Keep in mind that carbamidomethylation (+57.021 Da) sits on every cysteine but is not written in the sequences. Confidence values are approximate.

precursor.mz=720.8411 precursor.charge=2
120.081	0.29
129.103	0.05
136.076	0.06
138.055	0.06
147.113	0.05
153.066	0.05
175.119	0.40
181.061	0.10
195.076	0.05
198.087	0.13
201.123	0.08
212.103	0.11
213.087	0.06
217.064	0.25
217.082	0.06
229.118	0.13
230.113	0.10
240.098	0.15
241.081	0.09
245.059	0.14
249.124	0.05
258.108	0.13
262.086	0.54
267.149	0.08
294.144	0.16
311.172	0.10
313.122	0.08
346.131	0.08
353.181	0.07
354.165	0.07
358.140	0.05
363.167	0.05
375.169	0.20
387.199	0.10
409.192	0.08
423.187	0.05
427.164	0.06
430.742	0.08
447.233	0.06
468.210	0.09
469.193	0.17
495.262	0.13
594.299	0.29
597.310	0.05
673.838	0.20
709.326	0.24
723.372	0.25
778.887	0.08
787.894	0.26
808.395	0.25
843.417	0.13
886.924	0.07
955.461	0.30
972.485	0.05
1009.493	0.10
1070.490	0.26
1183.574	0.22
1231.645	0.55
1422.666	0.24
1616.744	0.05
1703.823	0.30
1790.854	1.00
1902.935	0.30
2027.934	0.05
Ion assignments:
175.119: y(1)+ +R
447.233: y(4)+ +TNG
594.299: y(5)+ +F
709.326: y(6)+ +D
808.395: y(7)+ +V
955.461: y(8)+ +F
1070.490: y(9)+ +D
1183.574: y(10)+ +L
258.108: b(2)+ +QE
240.098: b(2)-H2O+
241.081: b(2)-NH3+
353.181: b(3)-H2O+
354.165: b(3)-NH3+
468.210: b(4)-H2O+
469.193: b(4)-NH3+
230.113: a(2)+
363.167: internal-FTN
120.081: Imm-F
Candidate sequences:
1) QELDFVDFTNGR (99%)
Modified residues: none | Elemental formula: C63H93N17O22 | Calculated mass: 1439.6681 Da | Cleavages seen: 8 of 11 | Observed mass: 1439.668 Da | Residues the ladder does not order: Q1-E2, T9-G11

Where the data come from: The study covers Spodoptera frugiperda and Trichoplusia ni. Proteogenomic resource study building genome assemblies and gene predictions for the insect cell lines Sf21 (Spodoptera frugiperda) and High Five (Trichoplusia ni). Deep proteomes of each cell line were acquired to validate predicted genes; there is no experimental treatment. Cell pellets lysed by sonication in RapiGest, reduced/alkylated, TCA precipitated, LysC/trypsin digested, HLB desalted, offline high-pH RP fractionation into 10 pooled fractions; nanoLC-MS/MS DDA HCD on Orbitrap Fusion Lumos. Sample details: strain: Sf21; material: cells; extract: tryptic peptides, high pH reversed-phase prefractionated; method: MaxQuant Andromeda peak list, HCD FTMS. Protease for the digest: trypsin. Fragment peaks have been charge-reduced to 1+ wherever their charge could be determined.